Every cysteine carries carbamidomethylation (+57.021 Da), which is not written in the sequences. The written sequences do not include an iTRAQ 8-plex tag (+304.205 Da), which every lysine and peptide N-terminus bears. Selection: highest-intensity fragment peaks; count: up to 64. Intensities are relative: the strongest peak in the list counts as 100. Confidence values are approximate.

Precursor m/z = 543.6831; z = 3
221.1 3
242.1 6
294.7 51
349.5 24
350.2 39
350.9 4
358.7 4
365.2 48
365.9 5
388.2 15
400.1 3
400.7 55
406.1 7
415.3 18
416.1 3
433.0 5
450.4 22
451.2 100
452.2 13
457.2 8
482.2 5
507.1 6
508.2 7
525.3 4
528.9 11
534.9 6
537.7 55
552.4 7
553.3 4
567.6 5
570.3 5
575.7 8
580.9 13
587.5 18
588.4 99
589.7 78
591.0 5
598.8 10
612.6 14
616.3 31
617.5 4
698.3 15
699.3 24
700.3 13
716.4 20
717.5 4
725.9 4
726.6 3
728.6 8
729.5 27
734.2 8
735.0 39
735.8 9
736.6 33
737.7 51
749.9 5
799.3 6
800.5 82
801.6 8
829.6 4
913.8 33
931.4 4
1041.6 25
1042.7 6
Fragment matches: {"y1+ +K": 451.2, "y2+ +H": 588.4, "y2++": 294.7, "y3+ +Q": 716.4, "y3++": 358.7, "y4+ +I": 829.6, "y4++": 415.3, "y8++": 612.6, "b3+ +TPL": 616.3, "b4+ +L": 729.5, "b4++": 365.2, "b5+ +A": 800.5, "b5++": 400.7, "b7+ +IQ": 1041.6, "b8++ +H": 589.7, "y3-H2O+": 698.3, "y3-NH3+": 699.3, "b8-H2O++": 580.9, "prec-H2O+++": 537.7, "y1+ isotope": 452.2, "b3+ isotope": 617.5, "y3-NH3+ isotope": 700.3, "y3+ isotope": 717.5, "b5+ isotope": 801.6, "b7+ isotope": 1042.7}
Shortlist: {"TPLLAIQHK": "99%"}
Elemental formula: C61[13C]14H129N19[15N]2O18 | Monoisotopic mass: 1628.0235 Da | Error: +2.4 ppm | Backbone bonds with an ion: 7 of 8 | From protein: Resistance to glucose repression protein 1 (REG1, Q00816) | Location: 514-522 | Organism: Saccharomyces cerevisiae | Residues whose order the peaks leave open: P2-L3

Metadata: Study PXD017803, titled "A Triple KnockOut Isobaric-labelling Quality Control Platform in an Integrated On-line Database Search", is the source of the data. Taxonomy: Saccharomyces cerevisiae. The study presents a quality control platform for isobaric-tag (TMTpro) quantification built on a Triple Knock-Out yeast digest standard, in which knockout channels reveal ratio compression from ion interference. Labelled standard digests are acquired with different acquisition methods to compare interference and instrument performance. Digestion protease: trypsin. Fragment ions were generated by CID. MS2 resolution: low (0.5 m/z tolerance).